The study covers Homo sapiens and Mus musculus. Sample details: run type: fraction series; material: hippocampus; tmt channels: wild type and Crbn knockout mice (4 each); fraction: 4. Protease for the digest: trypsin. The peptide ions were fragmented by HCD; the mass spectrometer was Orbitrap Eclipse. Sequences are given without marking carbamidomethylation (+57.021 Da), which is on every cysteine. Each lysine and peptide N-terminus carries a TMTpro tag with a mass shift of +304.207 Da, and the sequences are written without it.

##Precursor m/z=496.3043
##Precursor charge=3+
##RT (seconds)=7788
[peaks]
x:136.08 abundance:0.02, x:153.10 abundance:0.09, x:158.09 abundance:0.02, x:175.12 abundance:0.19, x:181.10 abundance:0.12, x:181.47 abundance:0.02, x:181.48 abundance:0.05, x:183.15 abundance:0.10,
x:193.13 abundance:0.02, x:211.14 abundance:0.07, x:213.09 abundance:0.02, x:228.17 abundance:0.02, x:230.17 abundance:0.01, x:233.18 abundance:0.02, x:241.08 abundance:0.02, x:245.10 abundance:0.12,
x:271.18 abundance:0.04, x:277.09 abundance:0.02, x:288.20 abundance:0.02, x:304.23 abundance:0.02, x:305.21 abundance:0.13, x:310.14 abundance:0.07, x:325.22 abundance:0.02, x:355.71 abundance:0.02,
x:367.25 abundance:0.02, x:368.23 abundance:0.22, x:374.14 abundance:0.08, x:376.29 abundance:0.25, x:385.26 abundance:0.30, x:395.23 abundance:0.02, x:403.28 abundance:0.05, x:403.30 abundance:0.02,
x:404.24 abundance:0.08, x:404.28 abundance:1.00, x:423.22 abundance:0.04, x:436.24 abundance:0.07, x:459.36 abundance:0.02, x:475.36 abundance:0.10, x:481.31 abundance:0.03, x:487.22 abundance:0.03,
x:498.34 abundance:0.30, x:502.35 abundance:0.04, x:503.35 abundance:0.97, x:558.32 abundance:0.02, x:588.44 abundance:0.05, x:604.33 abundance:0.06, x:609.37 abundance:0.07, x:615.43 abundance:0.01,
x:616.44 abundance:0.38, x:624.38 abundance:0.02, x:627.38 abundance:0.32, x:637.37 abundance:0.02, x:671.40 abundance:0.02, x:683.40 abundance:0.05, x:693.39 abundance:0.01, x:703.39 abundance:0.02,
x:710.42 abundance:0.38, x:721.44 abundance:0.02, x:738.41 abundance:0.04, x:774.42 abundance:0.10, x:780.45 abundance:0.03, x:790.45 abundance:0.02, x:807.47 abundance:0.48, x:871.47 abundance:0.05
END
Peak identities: y1 175.12, y2 288.20, y3 385.26, y3(2+) 193.13, y4 498.34, y5 627.38, y6 774.42, y7 871.47, y7(2+) 436.24, b1 404.28, b2 503.35, b3 616.44, y1-NH3 158.09, y2-NH3 271.18, y3-H2O 367.25, y3-NH3 368.23, y4-NH3 481.31, y5-H2O 609.37, y6-CH4SO 710.42, y7-CH4SO 807.47, y7-CH4SO(2+) 404.24, a1 376.29, a2 475.36, a3 588.44, internal LP-CO 183.15, internal LP 211.14, internal PM(+15.99) 245.10, internal M(+15.99)E 277.09, internal PM(+15.99)E 374.14, internal LPM(+15.99)E 487.22, cleaved tag 305.21
Sequences that fit:
  VVLPM(+15.99)ELPIR | near certain
Mods: oxidation on M5
Elemental formula: C62[13C]7H120N14[15N]2O17S
Calculated monoisotopic mass: 1485.8914 Da
Error: -0.2 ppm
Matched intensity: 85%
Bond coverage: 9 of 9
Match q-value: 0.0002